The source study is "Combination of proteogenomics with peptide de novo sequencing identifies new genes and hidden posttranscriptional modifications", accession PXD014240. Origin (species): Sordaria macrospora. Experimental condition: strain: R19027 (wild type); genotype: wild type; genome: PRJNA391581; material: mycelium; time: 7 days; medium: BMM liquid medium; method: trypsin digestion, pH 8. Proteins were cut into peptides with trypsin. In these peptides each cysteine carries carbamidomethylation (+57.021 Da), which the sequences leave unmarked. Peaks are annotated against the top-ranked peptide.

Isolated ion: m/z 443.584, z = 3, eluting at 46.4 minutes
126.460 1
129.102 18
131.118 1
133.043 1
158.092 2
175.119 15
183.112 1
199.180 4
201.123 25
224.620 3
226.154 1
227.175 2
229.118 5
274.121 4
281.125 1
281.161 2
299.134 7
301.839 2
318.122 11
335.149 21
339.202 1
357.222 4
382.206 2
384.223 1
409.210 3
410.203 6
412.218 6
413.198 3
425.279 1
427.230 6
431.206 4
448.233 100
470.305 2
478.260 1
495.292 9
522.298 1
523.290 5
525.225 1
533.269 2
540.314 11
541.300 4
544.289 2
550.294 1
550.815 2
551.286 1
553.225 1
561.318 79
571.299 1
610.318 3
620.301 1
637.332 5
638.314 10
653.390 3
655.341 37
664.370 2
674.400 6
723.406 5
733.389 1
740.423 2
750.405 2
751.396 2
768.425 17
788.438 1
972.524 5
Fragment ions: 175.119 = y1; 335.149 = y2; 448.233 = y3; 224.620 = y3 2+; 561.318 = y4; 281.161 = y4 2+; 674.400 = y5; 788.438 = y6; 972.524 = y8; 550.815 = y9 2+; 229.118 = b2; 541.300 = b5; 655.341 = b6; 768.425 = b7; 158.092 = y1-NH3; 318.122 = y2-NH3; 431.206 = y3-NH3; 544.289 = y4-NH3; 478.260 = y8-NH3 2+; 339.202 = b3-H2O; 523.290 = b5-H2O; 637.332 = b6-H2O; 638.314 = b6-NH3; 751.396 = b7-NH3; 201.123 = a2; 199.180 = IL-CO internal; 226.154 = KP internal; 227.175 = IL internal; 274.121 = LC internal; 281.125 = PSN-H2O internal; 299.134 = PSN internal; 412.218 = PSNI internal; 427.230 = KPSN internal; 133.043 = imm. C(cam)
Candidate sequences:
#1 DIKPSNILLCR | 0.99
Mods: only the fixed ones
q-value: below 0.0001
Measured neutral mass: 1327.730 Da